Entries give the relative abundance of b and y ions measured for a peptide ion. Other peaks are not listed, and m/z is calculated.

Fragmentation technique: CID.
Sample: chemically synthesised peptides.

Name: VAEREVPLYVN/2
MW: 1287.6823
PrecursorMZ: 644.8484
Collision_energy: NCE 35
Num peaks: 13
232.129 3 y2
395.193 3 y3
456.257 18 b4
529.287 68 b9^2
578.822 100 b10^2
585.299 3 b5
595.314 2 y10^2
605.329 29 y5
684.367 48 b6
781.420 1 b7
894.504 12 b8
1057.568 23 b9
1156.636 1 b10

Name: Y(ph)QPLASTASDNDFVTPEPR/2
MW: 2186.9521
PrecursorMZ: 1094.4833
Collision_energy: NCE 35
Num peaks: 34
372.096 4 b2
401.214 1 y3
469.148 1 b3
498.267 30 y4
582.232 10 b4
599.315 58 y5
653.269 12 b5
698.383 7 y6
724.836 1 y13^2
740.302 7 b6
803.871 2 y15^2
841.349 3 b7
845.452 11 y7
860.413 1 y16^2
908.939 100 y17^2
912.386 7 b8
960.479 4 y8
972.969 4 y18^2
999.418 4 b9
1074.521 10 y9
1114.445 2 b10
1189.548 8 y10
1228.488 3 b11
1276.580 26 y11
1343.515 6 b12
1347.618 15 y12
1448.665 14 y13
1490.583 5 b13
1535.697 26 y14
1589.652 41 b14
1606.734 21 y15
1690.700 14 b15
1816.871 4 y17
1916.795 6 b17

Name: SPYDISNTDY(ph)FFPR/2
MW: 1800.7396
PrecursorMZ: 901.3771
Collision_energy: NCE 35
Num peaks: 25
272.172 9 y2
348.155 5 b3
419.240 12 y3
463.182 30 b4
513.210 2 y7^2
566.309 16 y4
576.266 30 b5
663.298 7 b6
670.290 2 y10^2
777.341 6 b7
809.338 35 y5
857.861 10 y13^2
878.389 5 b8
924.365 19 y6
993.416 11 b9
1025.413 27 y7
1139.456 34 y8
1226.488 100 y9
1236.446 5 b10
1339.572 19 y10
1383.514 6 b11
1454.599 13 y11
1530.583 6 b12
1617.662 3 y12
1627.635 1 b13

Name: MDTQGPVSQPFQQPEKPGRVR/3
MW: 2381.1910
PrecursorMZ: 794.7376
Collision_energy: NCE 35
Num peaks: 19
348.122 2 b3
356.732 2 y6^2
469.780 5 y8^2
476.181 1 b4
533.202 2 b5
533.809 2 y9^2
712.458 24 y6
719.899 26 y12^2
729.324 2 b7
783.929 7 y13^2
827.445 24 y14^2
876.979 2 y15^2
925.505 61 y16^2
944.414 2 b9
954.016 100 y17^2
1018.045 11 y18^2
1068.569 9 y19^2
1104.547 1 b20^2
1126.083 6 y20^2

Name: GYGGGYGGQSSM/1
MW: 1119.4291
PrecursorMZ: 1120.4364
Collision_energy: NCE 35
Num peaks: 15
392.156 2 b5
452.181 3 y4
509.202 5 y5
555.220 6 b6
566.224 21 y6
612.241 4 b7
669.263 3 b8
729.287 19 y7
786.309 22 y8
797.321 27 b9
843.330 21 y9
884.353 31 b10
900.352 100 y10
971.385 28 b11
1063.415 3 y11

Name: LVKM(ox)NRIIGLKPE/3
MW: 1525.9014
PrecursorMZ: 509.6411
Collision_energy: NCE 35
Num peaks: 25
213.160 5 b2
245.113 21 y2
341.255 1 b3
373.208 4 y3
379.721 5 b6^2
436.263 9 b7^2
463.295 2 y8^2
486.292 2 y4
488.290 100 b4
492.805 9 b8^2
520.317 5 y9^2
521.315 4 b9^2
543.314 9 y5
577.858 10 b10^2
593.834 17 y10^2
641.905 13 b11^2
656.398 11 y6
657.882 53 y11^2
690.431 18 b12^2
707.416 10 y12^2
758.434 1 b6
769.482 3 y7
871.518 3 b7
984.602 1 b8
1154.708 2 b10

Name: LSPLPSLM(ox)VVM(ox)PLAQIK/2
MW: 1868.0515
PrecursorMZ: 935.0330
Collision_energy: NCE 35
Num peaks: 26
298.176 1 b3
388.255 2 y3
411.260 5 b4
459.293 3 y4
508.313 1 b5
669.429 20 y6
708.429 4 b7
729.907 84 y13^2
786.449 3 y14^2
816.465 12 y7
834.975 100 y15^2
855.464 3 b8
878.491 11 y16^2
915.533 9 y8
954.533 3 b9
1014.602 7 y9
1053.601 7 b10
1161.637 13 y10
1200.637 9 b11
1274.721 3 y11
1361.753 3 y12
1410.774 4 b13
1458.806 33 y13
1481.811 4 b14
1609.869 2 b15
1722.953 1 b16

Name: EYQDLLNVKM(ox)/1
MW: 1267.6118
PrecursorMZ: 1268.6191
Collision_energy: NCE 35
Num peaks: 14
393.217 1 y3
421.172 3 b3
507.260 23 y4
536.199 2 b4
620.344 10 y5
649.283 15 b5
733.428 23 y6
762.367 24 b6
848.455 13 y7
876.410 21 b7
975.478 100 b8
976.513 6 y8
1103.573 9 b9
1139.577 9 y9

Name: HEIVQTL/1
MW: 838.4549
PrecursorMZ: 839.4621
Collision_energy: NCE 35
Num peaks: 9
267.109 17 b2
361.208 3 y3
380.193 44 b3
460.277 2 y4
479.261 71 b4
573.361 7 y5
607.320 100 b5
702.403 3 y6
708.367 74 b6

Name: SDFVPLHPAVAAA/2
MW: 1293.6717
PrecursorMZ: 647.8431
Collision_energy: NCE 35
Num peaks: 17
350.135 26 b3
423.745 2 y9^2
449.203 28 b4
473.279 1 y10^2
499.287 4 y6
546.256 1 b5
546.814 5 y11^2
567.801 5 b11^2
603.319 47 b12^2
636.346 4 y7
659.340 1 b6
796.399 4 b7
846.483 100 y9
945.552 6 y10
964.489 1 b9
1063.557 8 b10
1134.594 6 b11

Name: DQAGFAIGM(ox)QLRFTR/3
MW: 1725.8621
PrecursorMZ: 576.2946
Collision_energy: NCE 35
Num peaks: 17
244.093 13 b2
276.167 2 y2
315.130 5 b3
372.151 2 b4
410.743 1 y6^2
484.261 4 y7^2
512.771 25 y8^2
519.220 7 b5
569.313 13 y9^2
590.257 5 b6
604.832 31 y10^2
678.366 12 y11^2
703.341 6 b7
706.877 49 y12^2
726.359 1 b13^2
742.396 100 y13^2
776.882 1 b14^2

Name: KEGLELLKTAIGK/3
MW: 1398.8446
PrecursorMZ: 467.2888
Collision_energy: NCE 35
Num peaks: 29
147.113 1 y1
204.134 6 y2
214.629 5 b4^2
245.155 2 y5^2
258.145 2 b2
309.203 8 y6^2
315.166 2 b3
317.218 4 y3
335.692 4 b6^2
365.745 9 y7^2
388.255 5 y4
392.234 5 b7^2
422.287 86 y8^2
428.250 33 b4
456.282 11 b8^2
486.808 6 y9^2
489.303 18 y5
542.324 7 b10^2
543.350 7 y10^2
557.293 12 b5
571.861 45 y11^2
598.866 27 b11^2
617.398 18 y6
627.377 17 b12^2
636.382 100 y12^2
670.377 7 b6
730.482 8 y7
783.461 9 b7
843.566 4 y8